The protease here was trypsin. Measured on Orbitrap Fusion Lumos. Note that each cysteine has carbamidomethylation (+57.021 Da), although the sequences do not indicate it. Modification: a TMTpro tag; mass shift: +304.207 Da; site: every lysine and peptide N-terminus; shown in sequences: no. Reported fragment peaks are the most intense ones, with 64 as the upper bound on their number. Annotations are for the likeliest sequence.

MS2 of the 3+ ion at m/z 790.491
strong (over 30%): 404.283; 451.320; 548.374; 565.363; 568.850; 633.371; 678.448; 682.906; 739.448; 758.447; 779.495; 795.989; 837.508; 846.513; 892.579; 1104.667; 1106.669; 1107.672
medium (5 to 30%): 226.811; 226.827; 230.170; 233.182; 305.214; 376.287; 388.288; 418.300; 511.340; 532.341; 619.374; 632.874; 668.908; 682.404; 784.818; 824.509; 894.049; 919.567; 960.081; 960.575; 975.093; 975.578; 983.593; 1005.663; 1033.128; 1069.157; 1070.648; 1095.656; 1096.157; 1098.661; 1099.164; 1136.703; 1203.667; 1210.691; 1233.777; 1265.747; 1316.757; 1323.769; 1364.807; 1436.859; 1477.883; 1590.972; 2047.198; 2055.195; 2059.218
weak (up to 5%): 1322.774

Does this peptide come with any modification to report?
No reportable modification.

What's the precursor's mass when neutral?
In daltons, 2368.451, from (m/z − 1.00728) × 3.

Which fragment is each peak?
* 451.320 = y1
* 565.363 = y2
* 678.448 = y3
* 779.495 = y4
* 892.579 = y5
* 1005.663 = y6
* 1233.777 = y8
* 919.567 = y11 2+
* 983.593 = y12 2+
* 404.283 = b1
* 532.341 = b2
* 511.340 = b4 2+
* 1136.703 = b5
* 568.850 = b5 2+
* 1265.747 = b6
* 633.371 = b6 2+
* 1364.807 = b7
* 682.906 = b7 2+
* 1477.883 = b8
* 739.448 = b8 2+
* 1590.972 = b9
* 795.989 = b9 2+
* 846.513 = b10 2+
* 960.081 = b12 2+
* 837.508 = b10-H2O 2+
* 894.049 = b11-H2O 2+
* 376.287 = a1
* 784.818 = p-NH3 3+
* 305.214 = whole tag
* 960.575 = b12 2+ isotope

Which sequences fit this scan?
VQGKDEVILTLNK - 99%

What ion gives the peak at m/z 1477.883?
m/z 1477.883 is assigned as b8, that is, the first 8 residues (VQGKDEVI), charge 1+.

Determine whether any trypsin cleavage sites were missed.
The sequence shows 1: after K4.